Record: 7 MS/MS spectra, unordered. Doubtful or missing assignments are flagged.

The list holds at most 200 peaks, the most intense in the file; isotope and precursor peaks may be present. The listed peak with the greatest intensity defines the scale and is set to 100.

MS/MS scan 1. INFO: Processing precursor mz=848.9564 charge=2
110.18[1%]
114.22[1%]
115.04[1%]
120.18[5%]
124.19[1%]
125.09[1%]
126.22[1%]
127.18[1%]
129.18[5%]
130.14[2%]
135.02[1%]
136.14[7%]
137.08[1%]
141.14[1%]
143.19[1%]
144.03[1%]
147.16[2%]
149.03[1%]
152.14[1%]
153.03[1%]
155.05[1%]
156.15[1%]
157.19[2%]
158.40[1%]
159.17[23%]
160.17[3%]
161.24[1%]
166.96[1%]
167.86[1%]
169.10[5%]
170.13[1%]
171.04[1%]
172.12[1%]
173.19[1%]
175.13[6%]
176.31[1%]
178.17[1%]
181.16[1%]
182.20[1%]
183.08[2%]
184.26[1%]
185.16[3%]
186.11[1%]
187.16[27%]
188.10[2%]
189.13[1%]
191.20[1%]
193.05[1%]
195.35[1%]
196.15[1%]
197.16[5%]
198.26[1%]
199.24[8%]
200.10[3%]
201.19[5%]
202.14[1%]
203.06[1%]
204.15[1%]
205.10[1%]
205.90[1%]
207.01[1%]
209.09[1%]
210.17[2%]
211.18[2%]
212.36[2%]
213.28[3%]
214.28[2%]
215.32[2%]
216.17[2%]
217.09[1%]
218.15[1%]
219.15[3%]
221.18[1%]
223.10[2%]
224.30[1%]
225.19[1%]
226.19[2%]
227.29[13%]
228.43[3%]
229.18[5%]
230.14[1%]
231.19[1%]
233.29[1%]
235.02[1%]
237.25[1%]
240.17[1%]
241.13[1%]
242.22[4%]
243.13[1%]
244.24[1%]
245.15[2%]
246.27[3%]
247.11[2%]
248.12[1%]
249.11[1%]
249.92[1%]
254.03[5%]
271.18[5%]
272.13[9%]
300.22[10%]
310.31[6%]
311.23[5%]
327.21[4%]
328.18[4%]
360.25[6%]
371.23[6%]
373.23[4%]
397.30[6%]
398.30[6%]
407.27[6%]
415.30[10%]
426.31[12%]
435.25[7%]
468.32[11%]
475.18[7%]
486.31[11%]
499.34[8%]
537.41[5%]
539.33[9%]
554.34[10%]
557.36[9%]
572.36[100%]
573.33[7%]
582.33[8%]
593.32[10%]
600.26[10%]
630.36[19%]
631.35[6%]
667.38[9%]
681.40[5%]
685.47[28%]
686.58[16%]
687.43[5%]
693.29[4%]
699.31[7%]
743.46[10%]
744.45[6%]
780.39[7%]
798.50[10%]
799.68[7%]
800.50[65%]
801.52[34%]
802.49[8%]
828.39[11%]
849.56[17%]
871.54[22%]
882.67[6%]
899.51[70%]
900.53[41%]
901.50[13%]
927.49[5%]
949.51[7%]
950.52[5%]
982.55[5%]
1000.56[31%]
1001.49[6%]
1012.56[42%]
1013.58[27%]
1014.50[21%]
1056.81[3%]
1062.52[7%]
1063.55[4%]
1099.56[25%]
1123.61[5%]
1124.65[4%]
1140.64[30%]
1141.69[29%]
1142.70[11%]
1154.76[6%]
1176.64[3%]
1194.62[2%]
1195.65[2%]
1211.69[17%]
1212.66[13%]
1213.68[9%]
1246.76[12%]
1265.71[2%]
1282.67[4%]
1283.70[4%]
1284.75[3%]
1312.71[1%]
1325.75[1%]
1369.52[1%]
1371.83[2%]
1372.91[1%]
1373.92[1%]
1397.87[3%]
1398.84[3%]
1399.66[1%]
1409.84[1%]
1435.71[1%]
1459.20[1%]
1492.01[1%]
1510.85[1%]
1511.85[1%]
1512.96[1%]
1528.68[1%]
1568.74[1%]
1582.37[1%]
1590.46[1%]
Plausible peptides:
1. SVLDAAQIVGLNC[+125.0477]LR (confidence 90%)
Peak labels:
- 899.51: y7
- 800.50: y6
- 1012.56: y8
- 900.53: y7 iso1
- 801.52: y6 iso1
- 1140.64: y9
- 685.47: b7
- 187.16: b2
- 1013.58: y8 iso1
- 159.17: a2
- 630.36: y4
- 1211.69: y10
- 686.58: b7 iso1
- 1212.66: y10 iso1
- 468.32: b5-H2O
- 486.31: b5
- 743.46: y5
- 415.30: b4
- 300.22: b3
- 798.50: b8
- 667.38: b7-H2O
- 272.13: a3
- 539.33: b6-H2O
- 557.36: b6
- 499.34: y3-NH3
- 780.39: b8-H2O
- 631.35: y4 iso1
- 397.30: b4-H2O
- 175.13: y1
- 744.45: y5 iso1
- 1123.61: y9-NH3
- 271.18: y2-NH3
- 169.10: b2-H2O
- 1124.65: y9-NH3 iso1
- 1282.67: y11
- 1397.87: y12
- 1398.84: y12 iso1
- 1194.62: y10-NH3

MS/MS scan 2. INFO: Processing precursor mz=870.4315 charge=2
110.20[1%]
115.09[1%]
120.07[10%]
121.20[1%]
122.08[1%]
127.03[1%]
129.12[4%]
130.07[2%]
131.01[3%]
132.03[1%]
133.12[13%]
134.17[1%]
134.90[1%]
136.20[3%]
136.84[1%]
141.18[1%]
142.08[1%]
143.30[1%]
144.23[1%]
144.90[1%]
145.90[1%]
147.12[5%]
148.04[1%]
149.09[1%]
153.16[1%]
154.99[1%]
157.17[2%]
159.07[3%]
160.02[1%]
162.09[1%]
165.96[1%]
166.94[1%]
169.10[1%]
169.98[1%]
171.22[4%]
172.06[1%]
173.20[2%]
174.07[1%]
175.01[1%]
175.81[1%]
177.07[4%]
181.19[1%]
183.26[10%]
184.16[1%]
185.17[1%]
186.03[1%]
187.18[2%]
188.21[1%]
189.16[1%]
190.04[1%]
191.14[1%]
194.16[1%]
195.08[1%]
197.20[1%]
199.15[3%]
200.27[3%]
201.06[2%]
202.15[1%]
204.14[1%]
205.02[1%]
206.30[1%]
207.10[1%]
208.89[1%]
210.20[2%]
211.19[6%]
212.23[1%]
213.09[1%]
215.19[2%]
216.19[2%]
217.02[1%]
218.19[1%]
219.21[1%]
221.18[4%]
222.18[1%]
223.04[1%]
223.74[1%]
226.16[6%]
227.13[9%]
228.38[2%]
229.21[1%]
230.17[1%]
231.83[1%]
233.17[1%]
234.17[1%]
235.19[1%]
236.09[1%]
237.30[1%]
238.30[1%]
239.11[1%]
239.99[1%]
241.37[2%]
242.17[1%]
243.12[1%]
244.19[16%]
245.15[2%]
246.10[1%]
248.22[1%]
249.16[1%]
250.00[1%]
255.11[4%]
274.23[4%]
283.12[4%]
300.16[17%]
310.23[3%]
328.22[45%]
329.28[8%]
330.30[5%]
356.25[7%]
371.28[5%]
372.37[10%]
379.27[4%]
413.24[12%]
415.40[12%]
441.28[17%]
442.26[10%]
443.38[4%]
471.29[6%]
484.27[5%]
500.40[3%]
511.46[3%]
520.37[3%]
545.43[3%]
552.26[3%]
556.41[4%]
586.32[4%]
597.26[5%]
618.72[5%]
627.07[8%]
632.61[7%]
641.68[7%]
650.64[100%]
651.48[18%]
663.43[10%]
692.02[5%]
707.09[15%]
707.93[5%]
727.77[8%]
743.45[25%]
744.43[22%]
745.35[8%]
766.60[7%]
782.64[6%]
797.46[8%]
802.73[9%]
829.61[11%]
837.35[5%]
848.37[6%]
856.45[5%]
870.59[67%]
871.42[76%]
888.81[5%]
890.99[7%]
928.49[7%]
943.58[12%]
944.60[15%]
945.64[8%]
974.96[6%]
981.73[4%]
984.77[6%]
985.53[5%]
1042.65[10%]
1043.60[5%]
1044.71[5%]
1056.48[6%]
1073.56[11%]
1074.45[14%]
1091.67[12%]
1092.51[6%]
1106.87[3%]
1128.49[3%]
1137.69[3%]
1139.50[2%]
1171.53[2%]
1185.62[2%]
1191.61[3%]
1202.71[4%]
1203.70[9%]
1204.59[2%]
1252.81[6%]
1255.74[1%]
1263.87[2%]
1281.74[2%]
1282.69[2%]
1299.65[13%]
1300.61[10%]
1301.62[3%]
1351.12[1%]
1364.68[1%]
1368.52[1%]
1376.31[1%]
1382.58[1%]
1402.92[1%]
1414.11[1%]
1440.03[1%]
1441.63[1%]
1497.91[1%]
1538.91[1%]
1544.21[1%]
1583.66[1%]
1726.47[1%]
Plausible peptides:
1. C[+125.0477]VLPEEDSGELAKPK (confidence 90%)
Peak labels:
- 650.64: y12^2
- 328.22: b2
- 441.28: b3
- 300.16: a2
- 244.19: y2
- 944.60: y9
- 707.09: y13^2
- 1299.65: y12
- 415.40: y8^2
- 413.24: a3
- 1073.56: y10
- 829.61: y8
- 372.37: y3
- 1300.61: y12 iso1
- 227.13: y2-NH3
- 797.46: b14^2
- 945.64: y9 iso1
- 1056.48: y10-NH3
- 226.16: y2-H2O
- 147.12: y1
- 129.12: y1-H2O
- 556.41: y5
- 1202.71: y11
- 443.38: y4
- 310.23: b2-H2O
- 520.37: b4-H2O

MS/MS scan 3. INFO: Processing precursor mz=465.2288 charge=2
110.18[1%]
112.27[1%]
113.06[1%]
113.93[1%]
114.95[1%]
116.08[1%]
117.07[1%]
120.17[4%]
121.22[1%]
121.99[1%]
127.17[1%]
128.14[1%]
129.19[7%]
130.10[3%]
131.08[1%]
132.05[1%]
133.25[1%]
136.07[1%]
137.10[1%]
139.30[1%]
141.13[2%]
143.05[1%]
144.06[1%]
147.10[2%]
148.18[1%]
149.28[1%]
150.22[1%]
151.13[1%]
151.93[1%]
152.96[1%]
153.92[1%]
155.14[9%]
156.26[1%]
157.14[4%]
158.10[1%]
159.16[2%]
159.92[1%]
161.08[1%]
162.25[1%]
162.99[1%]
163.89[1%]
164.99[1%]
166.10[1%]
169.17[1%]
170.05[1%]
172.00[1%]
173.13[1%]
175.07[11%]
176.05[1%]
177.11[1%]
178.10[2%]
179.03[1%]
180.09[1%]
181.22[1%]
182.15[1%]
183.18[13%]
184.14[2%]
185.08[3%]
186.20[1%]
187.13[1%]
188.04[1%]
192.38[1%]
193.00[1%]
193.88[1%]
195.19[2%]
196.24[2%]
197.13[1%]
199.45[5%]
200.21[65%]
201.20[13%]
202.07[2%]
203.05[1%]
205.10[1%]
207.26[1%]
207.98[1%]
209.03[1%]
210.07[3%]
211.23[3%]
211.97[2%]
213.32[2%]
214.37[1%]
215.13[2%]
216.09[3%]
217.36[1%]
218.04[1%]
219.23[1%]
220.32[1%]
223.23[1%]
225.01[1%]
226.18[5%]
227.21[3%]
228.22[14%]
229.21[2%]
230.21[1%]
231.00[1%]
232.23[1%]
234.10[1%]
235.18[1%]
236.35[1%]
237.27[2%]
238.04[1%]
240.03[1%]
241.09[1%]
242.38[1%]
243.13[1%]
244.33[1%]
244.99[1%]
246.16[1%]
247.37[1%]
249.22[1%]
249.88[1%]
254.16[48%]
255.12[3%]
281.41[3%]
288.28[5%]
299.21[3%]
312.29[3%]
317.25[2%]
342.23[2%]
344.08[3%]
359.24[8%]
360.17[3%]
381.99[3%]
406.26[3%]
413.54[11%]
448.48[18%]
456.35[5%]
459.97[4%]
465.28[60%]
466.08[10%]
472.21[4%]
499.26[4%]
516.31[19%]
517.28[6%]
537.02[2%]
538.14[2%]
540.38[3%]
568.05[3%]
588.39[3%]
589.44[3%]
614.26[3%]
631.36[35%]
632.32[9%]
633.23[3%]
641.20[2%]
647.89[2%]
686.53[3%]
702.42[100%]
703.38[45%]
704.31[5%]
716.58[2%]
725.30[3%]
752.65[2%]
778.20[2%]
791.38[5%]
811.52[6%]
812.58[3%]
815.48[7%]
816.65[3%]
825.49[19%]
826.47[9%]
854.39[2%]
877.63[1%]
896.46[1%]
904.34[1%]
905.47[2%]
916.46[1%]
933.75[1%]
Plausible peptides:
1. NLADC[+125.0477]LR (confidence 90%)
Peak labels:
- 702.42: y5
- 200.21: a2
- 703.38: y5 iso1
- 631.36: y4
- 516.31: y3
- 228.22: b2
- 175.07: y1
- 632.32: y4 iso1
- 815.48: y6
- 517.28: y3 iso1
- 288.28: y2
- 157.14: y1-H2O
- 499.26: y3-NH3
- 299.21: b3
- 816.65: y6 iso1

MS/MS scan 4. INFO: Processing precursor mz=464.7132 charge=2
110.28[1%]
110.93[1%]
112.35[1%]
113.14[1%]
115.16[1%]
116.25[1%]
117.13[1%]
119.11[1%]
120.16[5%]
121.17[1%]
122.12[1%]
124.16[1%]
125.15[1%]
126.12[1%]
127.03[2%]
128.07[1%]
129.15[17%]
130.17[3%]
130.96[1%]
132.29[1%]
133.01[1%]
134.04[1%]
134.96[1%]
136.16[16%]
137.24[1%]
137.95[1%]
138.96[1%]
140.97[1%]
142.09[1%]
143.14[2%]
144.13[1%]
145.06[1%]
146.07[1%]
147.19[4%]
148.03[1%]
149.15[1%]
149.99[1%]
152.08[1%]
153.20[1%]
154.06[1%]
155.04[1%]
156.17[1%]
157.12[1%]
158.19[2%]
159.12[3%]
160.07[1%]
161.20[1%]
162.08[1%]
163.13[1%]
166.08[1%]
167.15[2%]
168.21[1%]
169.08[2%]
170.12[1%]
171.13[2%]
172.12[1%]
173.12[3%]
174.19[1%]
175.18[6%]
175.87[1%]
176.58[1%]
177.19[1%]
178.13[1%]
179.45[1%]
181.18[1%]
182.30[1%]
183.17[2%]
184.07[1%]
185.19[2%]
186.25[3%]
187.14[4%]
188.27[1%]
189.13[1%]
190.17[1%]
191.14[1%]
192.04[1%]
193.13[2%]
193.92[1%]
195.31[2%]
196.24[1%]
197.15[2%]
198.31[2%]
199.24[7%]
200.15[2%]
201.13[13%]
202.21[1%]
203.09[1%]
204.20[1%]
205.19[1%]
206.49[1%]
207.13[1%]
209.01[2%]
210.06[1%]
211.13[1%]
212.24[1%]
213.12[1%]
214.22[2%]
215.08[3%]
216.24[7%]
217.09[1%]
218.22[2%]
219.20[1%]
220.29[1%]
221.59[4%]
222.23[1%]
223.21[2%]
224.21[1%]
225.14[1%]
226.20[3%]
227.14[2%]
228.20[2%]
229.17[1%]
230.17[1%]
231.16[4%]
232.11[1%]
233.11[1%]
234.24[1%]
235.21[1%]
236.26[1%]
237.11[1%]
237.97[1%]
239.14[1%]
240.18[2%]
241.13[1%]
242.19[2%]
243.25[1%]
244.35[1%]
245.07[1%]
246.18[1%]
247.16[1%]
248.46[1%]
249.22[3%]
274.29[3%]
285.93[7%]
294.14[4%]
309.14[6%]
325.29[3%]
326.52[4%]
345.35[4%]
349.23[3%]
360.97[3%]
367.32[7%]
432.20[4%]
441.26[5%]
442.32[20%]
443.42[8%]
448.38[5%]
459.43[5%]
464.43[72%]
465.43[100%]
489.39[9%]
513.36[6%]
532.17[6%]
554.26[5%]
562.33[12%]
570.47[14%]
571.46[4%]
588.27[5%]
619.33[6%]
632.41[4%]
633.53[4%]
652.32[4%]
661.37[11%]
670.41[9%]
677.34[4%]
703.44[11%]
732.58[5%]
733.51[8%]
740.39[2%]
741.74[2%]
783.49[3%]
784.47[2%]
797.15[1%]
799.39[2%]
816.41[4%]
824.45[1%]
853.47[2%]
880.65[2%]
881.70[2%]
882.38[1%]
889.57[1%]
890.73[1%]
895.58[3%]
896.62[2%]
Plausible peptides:
1. EEC[+125.0477]PAVR (confidence 90%)
Peak labels:
- 442.32: y4
- 670.41: y5
- 443.42: y4 iso1
- 175.18: y1
- 345.35: y3
- 231.16: a2
- 274.29: y2
- 799.39: y6

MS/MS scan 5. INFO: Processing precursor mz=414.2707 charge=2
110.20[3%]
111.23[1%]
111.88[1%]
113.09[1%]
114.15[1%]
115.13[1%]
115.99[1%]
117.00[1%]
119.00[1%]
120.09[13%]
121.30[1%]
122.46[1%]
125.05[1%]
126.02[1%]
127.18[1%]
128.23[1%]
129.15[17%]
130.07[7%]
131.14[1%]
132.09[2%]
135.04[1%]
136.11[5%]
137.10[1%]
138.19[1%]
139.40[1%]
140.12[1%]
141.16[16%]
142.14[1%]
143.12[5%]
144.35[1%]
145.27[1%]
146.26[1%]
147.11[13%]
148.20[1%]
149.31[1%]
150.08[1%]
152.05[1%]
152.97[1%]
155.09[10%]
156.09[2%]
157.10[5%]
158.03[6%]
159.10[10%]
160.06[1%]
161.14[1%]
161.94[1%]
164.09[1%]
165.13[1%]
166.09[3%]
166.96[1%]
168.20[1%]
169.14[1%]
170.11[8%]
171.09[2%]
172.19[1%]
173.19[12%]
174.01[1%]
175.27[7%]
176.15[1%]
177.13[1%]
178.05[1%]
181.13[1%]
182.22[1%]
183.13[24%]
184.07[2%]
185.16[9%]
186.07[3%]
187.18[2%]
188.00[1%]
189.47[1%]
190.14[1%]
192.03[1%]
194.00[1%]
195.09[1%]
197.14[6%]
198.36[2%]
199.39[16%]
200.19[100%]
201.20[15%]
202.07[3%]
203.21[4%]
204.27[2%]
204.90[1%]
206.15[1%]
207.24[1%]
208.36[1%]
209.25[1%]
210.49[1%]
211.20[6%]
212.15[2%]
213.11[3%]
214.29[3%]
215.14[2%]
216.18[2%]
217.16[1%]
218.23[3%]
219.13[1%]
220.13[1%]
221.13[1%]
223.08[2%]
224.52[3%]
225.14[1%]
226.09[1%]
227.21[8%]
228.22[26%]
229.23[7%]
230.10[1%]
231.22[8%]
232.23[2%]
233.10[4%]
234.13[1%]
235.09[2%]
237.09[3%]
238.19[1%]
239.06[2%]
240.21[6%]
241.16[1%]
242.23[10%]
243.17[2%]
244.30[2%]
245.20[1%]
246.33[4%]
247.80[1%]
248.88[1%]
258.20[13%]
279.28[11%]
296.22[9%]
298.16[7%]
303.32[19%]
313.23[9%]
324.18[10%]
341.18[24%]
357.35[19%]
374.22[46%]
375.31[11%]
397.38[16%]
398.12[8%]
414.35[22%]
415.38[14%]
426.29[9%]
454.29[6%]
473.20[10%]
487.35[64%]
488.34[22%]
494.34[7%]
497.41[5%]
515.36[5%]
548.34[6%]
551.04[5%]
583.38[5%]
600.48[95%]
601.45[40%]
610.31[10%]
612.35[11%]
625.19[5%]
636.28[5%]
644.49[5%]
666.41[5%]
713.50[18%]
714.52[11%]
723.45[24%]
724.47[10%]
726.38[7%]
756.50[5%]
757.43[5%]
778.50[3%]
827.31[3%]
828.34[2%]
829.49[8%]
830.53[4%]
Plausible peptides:
1. NLILAGVK (confidence 95%)
Modifications: none
Explained intensity: 47%
Backbone bonds with an ion: 7 of 7
Peak labels:
- 200.19: a2
- 600.48: y6
- 487.35: y5
- 374.22: y4
- 601.45: y6 iso1
- 228.22: b2 or y2-H2O
- 341.18: b3
- 488.34: y5 iso1
- 303.32: y3
- 713.50: y7
- 129.15: y1-H2O
- 147.11: y1
- 375.31: y4 iso1
- 324.18: b3-NH3
- 426.29: a4
- 313.23: a3
- 211.20: b2-NH3
- 454.29: b4
- 583.38: y6-NH3
- 246.33: y2

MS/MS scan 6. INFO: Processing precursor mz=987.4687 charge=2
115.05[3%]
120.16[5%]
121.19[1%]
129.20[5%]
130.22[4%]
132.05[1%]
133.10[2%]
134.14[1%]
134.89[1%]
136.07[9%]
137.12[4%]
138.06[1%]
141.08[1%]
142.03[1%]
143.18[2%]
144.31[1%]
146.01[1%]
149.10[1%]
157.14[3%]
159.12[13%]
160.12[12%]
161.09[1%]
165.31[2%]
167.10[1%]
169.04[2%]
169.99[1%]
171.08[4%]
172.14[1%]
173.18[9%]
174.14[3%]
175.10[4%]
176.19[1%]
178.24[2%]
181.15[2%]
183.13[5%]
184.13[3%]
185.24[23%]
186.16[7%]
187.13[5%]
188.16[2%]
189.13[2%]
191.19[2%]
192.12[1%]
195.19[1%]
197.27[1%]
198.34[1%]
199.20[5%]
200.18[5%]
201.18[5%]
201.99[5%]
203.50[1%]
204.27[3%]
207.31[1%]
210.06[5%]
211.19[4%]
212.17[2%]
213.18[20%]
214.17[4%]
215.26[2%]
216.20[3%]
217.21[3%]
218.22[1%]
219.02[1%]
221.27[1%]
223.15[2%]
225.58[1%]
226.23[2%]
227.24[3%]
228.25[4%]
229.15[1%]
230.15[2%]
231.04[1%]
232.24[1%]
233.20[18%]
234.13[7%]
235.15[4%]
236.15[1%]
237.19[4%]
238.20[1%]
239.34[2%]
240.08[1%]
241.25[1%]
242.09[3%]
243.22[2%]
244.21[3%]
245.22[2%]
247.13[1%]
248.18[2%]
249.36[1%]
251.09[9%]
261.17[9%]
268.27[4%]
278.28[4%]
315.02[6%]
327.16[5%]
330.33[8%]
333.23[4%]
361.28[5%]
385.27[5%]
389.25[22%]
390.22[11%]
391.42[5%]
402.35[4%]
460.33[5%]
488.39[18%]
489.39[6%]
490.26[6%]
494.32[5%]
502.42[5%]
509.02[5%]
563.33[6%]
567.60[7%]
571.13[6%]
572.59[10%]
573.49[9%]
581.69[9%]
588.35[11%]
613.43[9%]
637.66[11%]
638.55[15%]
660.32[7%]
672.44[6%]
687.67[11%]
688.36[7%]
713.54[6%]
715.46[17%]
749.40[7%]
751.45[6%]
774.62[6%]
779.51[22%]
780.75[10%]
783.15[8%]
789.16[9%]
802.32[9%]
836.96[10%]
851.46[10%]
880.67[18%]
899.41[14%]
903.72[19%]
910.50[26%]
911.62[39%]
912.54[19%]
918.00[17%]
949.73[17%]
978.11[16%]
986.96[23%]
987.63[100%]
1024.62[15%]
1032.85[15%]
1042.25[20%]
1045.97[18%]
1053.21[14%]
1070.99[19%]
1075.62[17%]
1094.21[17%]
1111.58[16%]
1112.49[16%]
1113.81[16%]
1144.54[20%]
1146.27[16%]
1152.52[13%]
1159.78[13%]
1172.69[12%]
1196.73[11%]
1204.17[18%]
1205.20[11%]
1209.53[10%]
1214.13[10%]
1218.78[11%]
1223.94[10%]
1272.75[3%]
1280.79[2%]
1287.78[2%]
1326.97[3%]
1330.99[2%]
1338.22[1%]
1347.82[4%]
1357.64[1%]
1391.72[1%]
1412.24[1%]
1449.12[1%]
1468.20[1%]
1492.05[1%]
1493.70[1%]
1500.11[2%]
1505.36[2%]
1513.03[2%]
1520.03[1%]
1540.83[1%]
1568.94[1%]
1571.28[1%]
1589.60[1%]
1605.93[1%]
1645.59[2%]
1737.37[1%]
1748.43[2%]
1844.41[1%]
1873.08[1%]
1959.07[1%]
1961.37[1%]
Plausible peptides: unassigned

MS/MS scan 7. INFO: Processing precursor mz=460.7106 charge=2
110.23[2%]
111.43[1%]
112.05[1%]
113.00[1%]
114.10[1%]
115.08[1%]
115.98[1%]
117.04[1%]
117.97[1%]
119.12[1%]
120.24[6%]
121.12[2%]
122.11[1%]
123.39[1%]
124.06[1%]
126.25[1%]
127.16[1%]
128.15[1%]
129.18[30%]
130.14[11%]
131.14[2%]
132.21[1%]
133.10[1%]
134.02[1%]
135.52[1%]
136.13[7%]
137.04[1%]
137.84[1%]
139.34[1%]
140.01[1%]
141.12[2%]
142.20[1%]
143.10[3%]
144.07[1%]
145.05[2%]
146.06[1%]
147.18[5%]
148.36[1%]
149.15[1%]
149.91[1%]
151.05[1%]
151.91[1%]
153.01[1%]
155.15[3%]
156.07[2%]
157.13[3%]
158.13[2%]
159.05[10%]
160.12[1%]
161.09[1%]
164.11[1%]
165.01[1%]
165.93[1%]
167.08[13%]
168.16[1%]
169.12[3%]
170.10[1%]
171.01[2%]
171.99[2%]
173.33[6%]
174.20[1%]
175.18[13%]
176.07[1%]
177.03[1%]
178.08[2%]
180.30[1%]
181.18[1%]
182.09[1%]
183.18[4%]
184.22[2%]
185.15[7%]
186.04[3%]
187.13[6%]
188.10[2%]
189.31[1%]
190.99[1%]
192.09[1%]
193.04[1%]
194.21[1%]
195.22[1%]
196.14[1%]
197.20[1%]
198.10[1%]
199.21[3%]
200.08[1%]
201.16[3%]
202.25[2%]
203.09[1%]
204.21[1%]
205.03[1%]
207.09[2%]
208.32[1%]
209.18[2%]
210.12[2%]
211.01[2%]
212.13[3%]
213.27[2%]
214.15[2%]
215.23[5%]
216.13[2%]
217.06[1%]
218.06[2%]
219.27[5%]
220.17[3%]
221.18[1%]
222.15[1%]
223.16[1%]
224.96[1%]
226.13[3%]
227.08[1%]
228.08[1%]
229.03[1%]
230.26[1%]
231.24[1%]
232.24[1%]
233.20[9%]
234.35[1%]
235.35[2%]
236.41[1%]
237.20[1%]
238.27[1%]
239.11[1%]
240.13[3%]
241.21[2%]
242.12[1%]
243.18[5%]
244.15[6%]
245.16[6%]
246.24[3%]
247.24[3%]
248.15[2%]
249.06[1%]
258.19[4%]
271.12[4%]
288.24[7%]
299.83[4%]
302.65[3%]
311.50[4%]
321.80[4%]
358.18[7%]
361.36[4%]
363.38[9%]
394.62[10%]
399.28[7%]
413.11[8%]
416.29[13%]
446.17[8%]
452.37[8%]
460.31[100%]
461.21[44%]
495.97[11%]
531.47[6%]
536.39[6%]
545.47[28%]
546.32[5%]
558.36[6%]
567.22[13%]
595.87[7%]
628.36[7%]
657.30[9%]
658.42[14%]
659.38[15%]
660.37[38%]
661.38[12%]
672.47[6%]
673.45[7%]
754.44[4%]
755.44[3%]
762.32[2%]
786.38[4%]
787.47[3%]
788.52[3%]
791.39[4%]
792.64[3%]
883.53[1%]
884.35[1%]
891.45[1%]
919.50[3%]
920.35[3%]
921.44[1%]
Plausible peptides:
1. EMDEQIR (confidence 98%)
Modifications: none
Explained intensity: 20%
Backbone bonds with an ion: 6 of 6
Peak labels:
- 660.37: y5
- 545.47: y4
- 175.18: y1
- 416.29: y3
- 661.38: y5 iso1
- 233.20: a2
- 288.24: y2
- 399.28: y3-NH3
- 358.18: b3-H2O
- 243.18: b2-H2O
- 546.32: y4 iso1
- 791.39: y6
- 157.13: y1-H2O

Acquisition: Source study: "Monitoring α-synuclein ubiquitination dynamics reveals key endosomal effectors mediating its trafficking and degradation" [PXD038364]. Sample origin: Homo sapiens. The protease used was trypsin. Fragment m/z values are accurate only to about 0.5.